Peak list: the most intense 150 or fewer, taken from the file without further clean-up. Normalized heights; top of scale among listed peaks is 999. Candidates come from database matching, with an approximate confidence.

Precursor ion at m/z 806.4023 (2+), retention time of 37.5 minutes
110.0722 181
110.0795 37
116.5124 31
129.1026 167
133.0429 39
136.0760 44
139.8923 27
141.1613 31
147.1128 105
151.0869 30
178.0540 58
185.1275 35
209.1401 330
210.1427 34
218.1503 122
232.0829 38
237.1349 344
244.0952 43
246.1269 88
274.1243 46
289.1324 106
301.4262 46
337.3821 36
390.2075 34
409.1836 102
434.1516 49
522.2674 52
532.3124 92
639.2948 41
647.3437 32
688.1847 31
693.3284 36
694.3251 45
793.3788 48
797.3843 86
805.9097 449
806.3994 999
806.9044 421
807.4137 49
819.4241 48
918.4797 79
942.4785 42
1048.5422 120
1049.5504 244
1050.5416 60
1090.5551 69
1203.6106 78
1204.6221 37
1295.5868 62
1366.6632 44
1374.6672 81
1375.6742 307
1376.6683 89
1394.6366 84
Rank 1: HVGDLGN[+0.9840]VTADASGVAK
Est. probability: 98%
Mods: deamidation on N7; Elemental formula: C67H110N20O26; Mass error: +0.0 ppm; Intensity explained: 68%; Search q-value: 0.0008; Source protein: Superoxide dismutase [Cu-Zn] (sod1, O73872); Location: 81-97; Residues whose order the peaks leave open: H1-V2, G3-D4, G6-N7, T9-A10, A12-G14
Fragment annotation:
110.07 → imm. H
129.10 → y1-H2O
147.11 → y1
209.14 → a2
210.14 → a2 iso1
218.15 → y2
237.13 → b2
409.18 → b4
522.27 → b5
532.31 → y6
639.29 → b14-H2O²⁺
647.34 → y7
694.33 → b7
793.38 → b8
797.38 → prec-H2O²⁺
806.40 → prec²⁺
806.90 → prec²⁺ iso1
819.42 → y9
918.48 → y10
1090.56 → y12
1203.61 → y13
1204.62 → y13 iso1
1295.59 → b14
1366.66 → a15
1375.67 → y15
1376.67 → y15 iso1
1394.64 → b15

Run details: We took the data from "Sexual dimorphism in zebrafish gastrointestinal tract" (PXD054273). In terms of species, the sample is from Danio rerio. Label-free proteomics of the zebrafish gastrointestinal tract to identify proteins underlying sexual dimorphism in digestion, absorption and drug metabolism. The sample: material: gastrointestinal tract. enzyme=trypsin. Run on Q Exactive HF, fragmented with HCD.